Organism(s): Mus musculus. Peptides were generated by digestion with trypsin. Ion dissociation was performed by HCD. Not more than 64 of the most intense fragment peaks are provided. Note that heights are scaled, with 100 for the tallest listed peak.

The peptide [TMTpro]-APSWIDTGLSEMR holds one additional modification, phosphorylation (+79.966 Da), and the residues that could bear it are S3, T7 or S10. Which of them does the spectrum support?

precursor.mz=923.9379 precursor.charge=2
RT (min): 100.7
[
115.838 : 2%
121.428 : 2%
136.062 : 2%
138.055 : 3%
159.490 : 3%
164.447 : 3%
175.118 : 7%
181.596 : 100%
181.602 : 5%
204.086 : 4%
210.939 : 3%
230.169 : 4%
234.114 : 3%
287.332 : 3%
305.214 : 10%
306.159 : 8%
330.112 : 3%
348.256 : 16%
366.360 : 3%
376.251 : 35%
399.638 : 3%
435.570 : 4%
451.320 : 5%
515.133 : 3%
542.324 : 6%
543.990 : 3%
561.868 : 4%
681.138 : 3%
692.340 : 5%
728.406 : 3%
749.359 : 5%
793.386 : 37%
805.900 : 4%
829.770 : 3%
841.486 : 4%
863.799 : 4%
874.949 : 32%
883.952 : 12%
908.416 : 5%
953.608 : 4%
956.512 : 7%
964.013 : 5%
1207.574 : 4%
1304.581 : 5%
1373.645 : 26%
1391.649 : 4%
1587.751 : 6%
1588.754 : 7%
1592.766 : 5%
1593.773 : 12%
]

Ion(s) y7 at 793.386, y8 at 908.416 and y10 at 1207.574: match for S3, no match for T7. y6 at 692.340, y7 at 793.386 and y8 at 908.416 can be matched with the modification on S3, but not with it on S10. The position is S3, as in [TMTpro]-APS[Phospho]WIDTGLSEMR.

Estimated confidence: 99%
Ion assignments: y1 (175.118) | tag ion (305.214) | y2 (306.159) | a1 (348.256) | b1 (376.251) | b3-H3PO4 (542.324) | y6 (692.340) | b4-H3PO4 (728.406) | y7 (793.386) | b5-H3PO4 (841.486) | precursor-H3PO4^2+ (874.949) | y8 (908.416) | b6-H3PO4 (956.512) | y10 (1207.574) | y12-H3PO4 (1373.645)